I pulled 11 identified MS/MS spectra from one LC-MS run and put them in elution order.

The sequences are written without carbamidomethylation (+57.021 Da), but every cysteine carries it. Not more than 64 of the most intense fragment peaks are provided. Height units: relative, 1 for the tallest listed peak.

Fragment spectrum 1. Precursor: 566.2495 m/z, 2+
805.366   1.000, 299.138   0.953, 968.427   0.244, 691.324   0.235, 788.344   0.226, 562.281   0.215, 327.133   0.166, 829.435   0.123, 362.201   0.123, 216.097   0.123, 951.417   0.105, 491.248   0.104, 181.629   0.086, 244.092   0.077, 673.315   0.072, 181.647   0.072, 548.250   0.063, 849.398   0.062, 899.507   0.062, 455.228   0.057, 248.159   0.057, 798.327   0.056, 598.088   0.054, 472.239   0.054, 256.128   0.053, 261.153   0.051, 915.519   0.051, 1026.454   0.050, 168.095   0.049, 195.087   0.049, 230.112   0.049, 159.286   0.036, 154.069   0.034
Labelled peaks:
y7: 805.366
a2: 299.138
y8: 968.427
y6: 691.324
y7-17: 788.344
y5: 562.281
b2: 327.133
y3: 362.201
int(NT): 216.097
y4: 491.248
int(NE): 244.092
y6-18: 673.315
y2: 248.159
Suggested sequence: YYNEAENTK, probability 99%

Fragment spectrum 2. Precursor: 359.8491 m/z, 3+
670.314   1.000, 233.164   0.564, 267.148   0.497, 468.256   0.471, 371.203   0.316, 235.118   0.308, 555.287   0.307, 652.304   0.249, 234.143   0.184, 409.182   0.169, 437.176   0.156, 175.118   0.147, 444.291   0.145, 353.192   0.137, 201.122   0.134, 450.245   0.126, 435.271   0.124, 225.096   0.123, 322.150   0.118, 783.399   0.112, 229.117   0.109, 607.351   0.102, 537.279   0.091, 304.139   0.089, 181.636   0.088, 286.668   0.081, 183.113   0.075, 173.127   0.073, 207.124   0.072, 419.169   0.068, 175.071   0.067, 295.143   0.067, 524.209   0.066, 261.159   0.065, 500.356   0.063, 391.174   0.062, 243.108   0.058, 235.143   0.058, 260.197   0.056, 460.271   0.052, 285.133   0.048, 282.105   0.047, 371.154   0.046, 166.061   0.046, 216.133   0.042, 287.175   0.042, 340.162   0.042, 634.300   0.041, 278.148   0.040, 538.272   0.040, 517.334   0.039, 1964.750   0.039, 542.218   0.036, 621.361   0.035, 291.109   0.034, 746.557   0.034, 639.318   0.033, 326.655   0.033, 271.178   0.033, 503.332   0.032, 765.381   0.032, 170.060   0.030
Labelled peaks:
y6: 670.314
int(FI-28): 233.164
a2: 267.148
y4: 468.256
y3: 371.203
int(PH): 235.118
y5: 555.287
y6-18: 652.304
y2: 234.143
int(SPHS): 409.182
int(DSPH): 437.176
y3-18: 353.192
int(ID-28): 201.122
y4-18: 450.245
int(HS): 225.096
int(SPH): 322.150
y7: 783.399
int(ID): 229.117
y5-18: 537.279
int(SPH-18): 304.139
int(PH-28): 207.124
b2: 295.143
int(FI): 261.159
y2-18: 216.133
y5^2+: 278.148
y6-18^2+: 326.655
y7-18: 765.381
Suggested sequence: FFIDSPHSK, probability 99%

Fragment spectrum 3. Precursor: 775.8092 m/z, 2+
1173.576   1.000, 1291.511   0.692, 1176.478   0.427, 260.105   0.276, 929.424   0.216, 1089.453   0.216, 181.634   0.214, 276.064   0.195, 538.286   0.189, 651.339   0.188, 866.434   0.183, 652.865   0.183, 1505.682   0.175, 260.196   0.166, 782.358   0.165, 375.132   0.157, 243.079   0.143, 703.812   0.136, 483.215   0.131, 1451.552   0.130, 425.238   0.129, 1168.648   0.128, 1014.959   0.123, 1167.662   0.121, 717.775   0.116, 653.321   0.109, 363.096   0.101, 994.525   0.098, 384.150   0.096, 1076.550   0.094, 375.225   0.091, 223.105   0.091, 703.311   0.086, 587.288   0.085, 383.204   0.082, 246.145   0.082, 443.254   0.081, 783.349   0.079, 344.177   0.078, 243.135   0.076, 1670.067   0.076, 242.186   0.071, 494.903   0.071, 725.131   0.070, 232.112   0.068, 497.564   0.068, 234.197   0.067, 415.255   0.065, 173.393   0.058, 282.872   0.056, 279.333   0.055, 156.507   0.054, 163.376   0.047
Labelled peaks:
y10: 1291.511
y9: 1176.478
b2: 260.105
y7: 929.424
y8: 1089.453
y4: 538.286
y2: 260.196
y6: 782.358
b3: 375.132
y11: 1451.552
y5: 653.321
int(CDS): 363.096
y3: 375.225
y2-18: 242.186
a2: 232.112
Suggested sequence: VCDSCFEDYDLK, probability 99%

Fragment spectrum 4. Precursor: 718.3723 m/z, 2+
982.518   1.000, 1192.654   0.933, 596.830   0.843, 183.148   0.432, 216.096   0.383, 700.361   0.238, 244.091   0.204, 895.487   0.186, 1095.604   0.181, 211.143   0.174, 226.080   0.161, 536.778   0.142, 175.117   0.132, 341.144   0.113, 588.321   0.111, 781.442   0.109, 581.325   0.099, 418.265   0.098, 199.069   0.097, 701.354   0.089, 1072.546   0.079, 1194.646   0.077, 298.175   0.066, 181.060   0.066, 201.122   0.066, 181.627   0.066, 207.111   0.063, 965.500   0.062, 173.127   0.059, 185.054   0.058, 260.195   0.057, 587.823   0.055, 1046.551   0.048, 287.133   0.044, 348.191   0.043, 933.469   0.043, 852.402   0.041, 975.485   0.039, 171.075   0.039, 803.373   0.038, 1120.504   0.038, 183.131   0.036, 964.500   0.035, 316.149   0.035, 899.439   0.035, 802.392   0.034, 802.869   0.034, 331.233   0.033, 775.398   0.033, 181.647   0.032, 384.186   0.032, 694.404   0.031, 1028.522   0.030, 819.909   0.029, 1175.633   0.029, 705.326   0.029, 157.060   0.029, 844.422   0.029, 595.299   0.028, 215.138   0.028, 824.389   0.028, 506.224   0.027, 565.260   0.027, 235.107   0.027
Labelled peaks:
y9: 982.518
y11: 1192.654
y11^2+: 596.830
int(PI-28): 183.148
a2: 216.096
b2: 244.091
y8: 895.487
y10: 1095.604
int(PI): 211.143
b2-18: 226.080
b3: 341.144
y11-17^2+: 588.321
y7: 781.442
y5: 581.325
y4: 418.265
int(PIS): 298.175
int(IS): 201.122
y9-17: 965.500
int(IS-28): 173.127
y2: 260.195
y11-18^2+: 587.823
y9-18: 964.500
y3: 331.233
y6: 694.404
y11-17: 1175.633
Suggested sequence: NEPISNSLYSAIK, probability 99%

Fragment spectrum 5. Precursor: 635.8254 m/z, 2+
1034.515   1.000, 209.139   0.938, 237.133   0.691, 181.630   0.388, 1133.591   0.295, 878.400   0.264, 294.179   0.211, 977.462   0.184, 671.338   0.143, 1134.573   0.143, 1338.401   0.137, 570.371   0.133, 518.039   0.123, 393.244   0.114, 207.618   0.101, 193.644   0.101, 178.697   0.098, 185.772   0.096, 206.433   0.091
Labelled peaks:
y8: 1034.515
a2: 209.139
b2: 237.133
y9: 1133.591
b7: 878.400
y2: 294.179
b8: 977.462
y5: 671.338
y3: 393.244
Suggested sequence: HVSLYYDVFK, probability 99%

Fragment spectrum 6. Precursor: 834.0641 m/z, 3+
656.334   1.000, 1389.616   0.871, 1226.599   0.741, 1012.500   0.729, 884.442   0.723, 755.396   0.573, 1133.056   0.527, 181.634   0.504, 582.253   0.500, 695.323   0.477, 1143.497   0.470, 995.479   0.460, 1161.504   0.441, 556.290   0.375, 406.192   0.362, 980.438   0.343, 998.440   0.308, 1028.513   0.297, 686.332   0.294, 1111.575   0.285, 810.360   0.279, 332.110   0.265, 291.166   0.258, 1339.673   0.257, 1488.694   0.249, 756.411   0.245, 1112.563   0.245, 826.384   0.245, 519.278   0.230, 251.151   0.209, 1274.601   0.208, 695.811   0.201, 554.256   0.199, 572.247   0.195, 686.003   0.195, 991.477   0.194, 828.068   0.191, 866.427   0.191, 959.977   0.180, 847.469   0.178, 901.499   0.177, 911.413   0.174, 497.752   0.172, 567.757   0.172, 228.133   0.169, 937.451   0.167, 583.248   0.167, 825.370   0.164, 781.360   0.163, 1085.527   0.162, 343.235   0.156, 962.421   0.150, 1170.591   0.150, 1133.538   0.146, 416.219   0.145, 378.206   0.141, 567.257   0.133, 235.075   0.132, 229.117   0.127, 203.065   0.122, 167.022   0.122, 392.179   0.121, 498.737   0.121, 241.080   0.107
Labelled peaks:
y6: 656.334
b12: 1389.616
y11: 1226.599
y9: 1012.500
y8: 884.442
y7: 755.396
b5: 582.253
b6: 695.323
b10-18: 1143.497
y9-17: 995.479
b10: 1161.504
y10^2+: 556.290
y4: 406.192
b9-18: 980.438
b9: 998.440
y18^2+: 1028.513
y10: 1111.575
b7: 810.360
b3: 332.110
y3: 291.166
y12: 1339.673
b13: 1488.694
y5: 519.278
int(LH): 251.151
b11: 1274.601
a5: 554.256
b10-18^2+: 572.247
b17^2+: 991.477
precursor-18^3+: 828.068
y8-18: 866.427
y17^2+: 959.977
b8: 911.413
y9-18^2+: 497.752
int(VQ): 228.133
y7^2+: 378.206
int(LD): 229.117
b2: 203.065
int(YLD): 392.179
Suggested sequence: SDELHLDTSYLDVQEVHIDGSK, probability 99%

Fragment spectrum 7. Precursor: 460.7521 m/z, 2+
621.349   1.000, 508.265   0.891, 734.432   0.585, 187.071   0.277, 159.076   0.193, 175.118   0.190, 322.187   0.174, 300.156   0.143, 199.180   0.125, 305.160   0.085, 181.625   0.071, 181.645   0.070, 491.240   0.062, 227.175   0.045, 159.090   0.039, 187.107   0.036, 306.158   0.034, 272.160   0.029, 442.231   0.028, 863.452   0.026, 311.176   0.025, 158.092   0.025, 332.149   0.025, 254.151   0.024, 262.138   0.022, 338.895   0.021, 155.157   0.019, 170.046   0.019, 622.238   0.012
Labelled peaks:
y4: 621.349
y3: 508.265
y5: 734.432
b2: 187.071
a2: 159.076
y1: 175.118
y2: 322.187
b3: 300.156
int(IL-28): 199.180
y2-17: 305.160
y3-17: 491.240
int(IL): 227.175
immonium W: 159.090
a3: 272.160
y4^2+: 311.176
y1-17: 158.092
Suggested sequence: GEILWFR, probability 99%

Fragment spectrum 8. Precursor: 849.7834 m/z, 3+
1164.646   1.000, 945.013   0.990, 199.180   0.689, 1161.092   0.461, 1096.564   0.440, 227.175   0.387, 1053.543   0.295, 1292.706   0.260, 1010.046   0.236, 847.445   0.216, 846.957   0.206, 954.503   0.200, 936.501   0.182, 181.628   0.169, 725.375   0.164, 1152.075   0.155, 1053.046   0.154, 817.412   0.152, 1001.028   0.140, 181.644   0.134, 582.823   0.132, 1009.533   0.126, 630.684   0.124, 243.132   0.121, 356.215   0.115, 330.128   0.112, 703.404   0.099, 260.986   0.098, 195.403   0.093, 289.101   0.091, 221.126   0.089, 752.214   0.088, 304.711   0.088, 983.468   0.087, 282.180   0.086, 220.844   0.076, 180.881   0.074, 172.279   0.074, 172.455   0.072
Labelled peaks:
y10: 1164.646
y17^2+: 945.013
a2: 199.180
y21^2+: 1161.092
y20^2+: 1096.564
b2: 227.175
y19^2+ M+1: 1053.543
y11: 1292.706
y15^2+: 846.957
y8: 954.503
y8-18: 936.501
y21-18^2+: 1152.075
y19^2+: 1053.046
y18-17^2+: 1001.028
y10^2+: 582.823
y18^2+: 1009.533
int(LE): 243.132
b3: 356.215
y6: 703.404
Suggested sequence: LLESSEPVSEALQPIHNQLSTVR, probability 90%

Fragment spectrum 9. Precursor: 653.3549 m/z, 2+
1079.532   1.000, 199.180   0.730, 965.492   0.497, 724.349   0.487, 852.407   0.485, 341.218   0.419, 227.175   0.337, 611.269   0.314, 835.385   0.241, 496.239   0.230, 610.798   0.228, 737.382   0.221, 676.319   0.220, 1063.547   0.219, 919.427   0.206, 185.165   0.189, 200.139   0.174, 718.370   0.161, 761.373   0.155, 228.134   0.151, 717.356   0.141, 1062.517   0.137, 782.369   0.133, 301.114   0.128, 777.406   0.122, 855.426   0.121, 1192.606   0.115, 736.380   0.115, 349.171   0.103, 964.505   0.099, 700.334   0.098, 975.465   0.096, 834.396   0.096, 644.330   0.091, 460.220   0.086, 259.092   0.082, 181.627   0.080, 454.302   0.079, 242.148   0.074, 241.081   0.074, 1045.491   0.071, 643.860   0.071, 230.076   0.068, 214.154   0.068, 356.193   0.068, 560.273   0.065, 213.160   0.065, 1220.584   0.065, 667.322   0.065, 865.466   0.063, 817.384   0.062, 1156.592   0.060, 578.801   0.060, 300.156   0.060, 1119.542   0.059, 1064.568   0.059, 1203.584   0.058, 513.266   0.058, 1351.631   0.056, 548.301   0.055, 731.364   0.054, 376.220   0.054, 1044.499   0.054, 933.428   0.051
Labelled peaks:
y9: 1079.532
a2: 199.180
y8: 965.492
y6: 724.349
y7: 852.407
b3: 341.218
b2: 227.175
y5: 611.269
y7-17: 835.385
y4: 496.239
int(LN-28): 200.139
int(LN): 228.134
y9-17: 1062.517
y3: 349.171
y7-18: 834.396
b4: 454.302
int(LQ): 242.148
int(LQ-28): 214.154
int(NLQ): 356.193
Suggested sequence: LLNLQIDFSDK, probability 99%

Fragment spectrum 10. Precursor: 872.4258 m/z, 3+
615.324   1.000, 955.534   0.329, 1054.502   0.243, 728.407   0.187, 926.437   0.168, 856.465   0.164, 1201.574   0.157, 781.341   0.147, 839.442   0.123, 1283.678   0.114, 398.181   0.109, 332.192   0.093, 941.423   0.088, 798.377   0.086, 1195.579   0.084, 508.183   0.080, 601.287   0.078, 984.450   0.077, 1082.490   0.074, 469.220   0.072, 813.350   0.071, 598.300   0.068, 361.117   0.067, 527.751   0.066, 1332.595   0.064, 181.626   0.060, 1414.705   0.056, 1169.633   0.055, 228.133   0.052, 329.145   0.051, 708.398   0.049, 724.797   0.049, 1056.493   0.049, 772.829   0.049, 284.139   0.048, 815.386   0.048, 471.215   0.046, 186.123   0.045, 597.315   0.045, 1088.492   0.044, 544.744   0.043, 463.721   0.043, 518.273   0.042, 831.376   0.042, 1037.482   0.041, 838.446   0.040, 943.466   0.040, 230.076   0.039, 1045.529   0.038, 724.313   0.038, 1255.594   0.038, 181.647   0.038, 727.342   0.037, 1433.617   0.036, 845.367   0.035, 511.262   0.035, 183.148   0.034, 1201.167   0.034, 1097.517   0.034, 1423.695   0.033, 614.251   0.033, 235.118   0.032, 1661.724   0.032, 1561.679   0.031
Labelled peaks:
y5: 615.324
y8: 955.534
b9: 1054.502
y6: 728.407
b8: 926.437
y7: 856.465
b10: 1201.574
b13^2+: 781.341
y7-17: 839.442
y11: 1283.678
int(PHY): 398.181
y3: 332.192
b7: 798.377
int(FMND): 508.183
b10^2+: 601.287
int(PWNA): 469.220
y5-17: 598.300
int(MND): 361.117
b9^2+: 527.751
b11: 1332.595
y12: 1414.705
y10: 1169.633
int(VQ): 228.133
int(NDV): 329.145
b13-17^2+: 772.829
int(PW): 284.139
b8^2+: 463.721
y4: 518.273
b9-17: 1037.482
int(ND): 230.076
b6: 727.342
b4: 511.262
a2: 183.148
int(PH): 235.118
b13: 1561.679
Suggested sequence: IPHYTDAQQFMNDVVQIPWNAK, probability 99%
Likely co-fragmented peptide: YFYHLSGVDIPASAILFNCSTDK [z=3] - y8 984.450, b9 1082.490, b10 1195.579, y11 1255.594, y13 1423.695

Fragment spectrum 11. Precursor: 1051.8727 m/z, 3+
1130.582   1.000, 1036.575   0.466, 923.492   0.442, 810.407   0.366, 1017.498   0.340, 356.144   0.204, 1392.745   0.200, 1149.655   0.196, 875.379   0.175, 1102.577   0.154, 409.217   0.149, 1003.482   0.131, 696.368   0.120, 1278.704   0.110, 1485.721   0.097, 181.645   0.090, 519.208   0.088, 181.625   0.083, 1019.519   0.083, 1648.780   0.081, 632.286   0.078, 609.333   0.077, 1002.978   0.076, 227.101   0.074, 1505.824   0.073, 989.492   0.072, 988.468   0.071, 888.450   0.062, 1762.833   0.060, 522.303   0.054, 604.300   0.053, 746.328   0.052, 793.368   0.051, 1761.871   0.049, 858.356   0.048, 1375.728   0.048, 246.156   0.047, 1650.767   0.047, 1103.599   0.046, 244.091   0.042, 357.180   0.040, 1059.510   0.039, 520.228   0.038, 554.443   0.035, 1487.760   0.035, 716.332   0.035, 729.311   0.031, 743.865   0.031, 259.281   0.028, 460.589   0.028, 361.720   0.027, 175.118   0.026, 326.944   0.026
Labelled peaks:
b9: 1130.582
y9: 1036.575
y8: 923.492
y7: 810.407
b8: 1017.498
int(PEE): 356.144
y12: 1392.745
y10: 1149.655
y3: 409.217
b16^2+ M+1: 1003.482
y6: 696.368
y11: 1278.704
b12: 1485.721
int(PEEY): 519.208
b13: 1648.780
y5: 609.333
b16^2+: 1002.978
int(PE): 227.101
y13: 1505.824
b7: 888.450
y4: 522.303
b14: 1761.871
y12-17: 1375.728
y2: 246.156
int(EN): 244.091
b17^2+: 1059.510
y1: 175.118
Suggested sequence: LLFRDENEIPEEYLNEILLNSSIYAR, probability 99%

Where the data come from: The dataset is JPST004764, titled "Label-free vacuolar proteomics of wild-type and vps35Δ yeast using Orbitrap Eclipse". Species sampled: Saccharomyces cerevisiae. The sample: strain: BY4741; material: isolated vacuoles; genotype: vps35 deletion; time: stationary phase. Enzyme: trypsin. Instrument and fragmentation method: Orbitrap Eclipse, HCD.